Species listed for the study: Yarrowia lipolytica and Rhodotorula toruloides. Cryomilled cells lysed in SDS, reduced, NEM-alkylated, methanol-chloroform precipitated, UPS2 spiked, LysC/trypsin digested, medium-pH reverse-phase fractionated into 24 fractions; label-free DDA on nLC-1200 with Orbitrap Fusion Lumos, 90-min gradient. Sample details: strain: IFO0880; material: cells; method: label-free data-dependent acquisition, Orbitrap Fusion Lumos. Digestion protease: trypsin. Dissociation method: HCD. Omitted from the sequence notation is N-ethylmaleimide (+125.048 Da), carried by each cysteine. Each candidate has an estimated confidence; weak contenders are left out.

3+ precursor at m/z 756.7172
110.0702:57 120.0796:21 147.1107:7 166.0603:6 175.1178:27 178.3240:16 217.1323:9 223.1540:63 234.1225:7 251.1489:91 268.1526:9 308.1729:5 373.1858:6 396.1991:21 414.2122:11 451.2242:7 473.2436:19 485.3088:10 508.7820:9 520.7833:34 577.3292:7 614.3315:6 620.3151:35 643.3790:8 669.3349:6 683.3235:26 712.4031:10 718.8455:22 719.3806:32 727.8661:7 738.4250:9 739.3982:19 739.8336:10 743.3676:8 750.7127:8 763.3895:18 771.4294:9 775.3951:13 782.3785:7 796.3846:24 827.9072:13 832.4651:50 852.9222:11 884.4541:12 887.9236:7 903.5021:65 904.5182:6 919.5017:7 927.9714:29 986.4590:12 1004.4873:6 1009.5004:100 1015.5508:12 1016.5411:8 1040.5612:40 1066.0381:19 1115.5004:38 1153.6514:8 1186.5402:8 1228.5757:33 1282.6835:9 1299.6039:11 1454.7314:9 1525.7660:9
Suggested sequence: HLYSLEAGDEIHALVFSPNR
Confidence: firm, 99%
Elemental formula: C102H154N28O31 | Monoisotopic mass: 2267.1335 Da | Precursor error: -1.6 ppm | Share of listed intensity explained: 80% | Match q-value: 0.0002 | Order not fixed by the main ion series: G8-D9, S17-N19
Marked peaks:
* 110.07 = Imm-H
* 120.08 = Imm-F
* 175.12 = y1
* 223.15 = a2
* 251.15 = b2
* 396.20 = b3-H2O
* 414.21 = b3
* 473.24 = y4
* 520.78 = y9++
* 577.33 = y10++
* 614.33 = b5
* 620.32 = y5
* 683.32 = b12++
* 718.85 = b13++
* 719.38 = y6
* 727.87 = y13++
* 743.37 = b6
* 750.71 = parent-H2O+++
* 763.39 = y14++
* 775.40 = b14++
* 796.38 = b7-H2O
* 827.91 = y15++
* 832.47 = y7
* 884.45 = y16++
* 903.50 = y8
* 927.97 = y17++
* 986.46 = b9
* 1009.50 = y18++
* 1040.56 = y9
* 1066.04 = y19++
* 1115.50 = b10
* 1153.65 = y10
* 1228.58 = b11
* 1282.68 = y11
* 1454.73 = y13
* 1525.77 = y14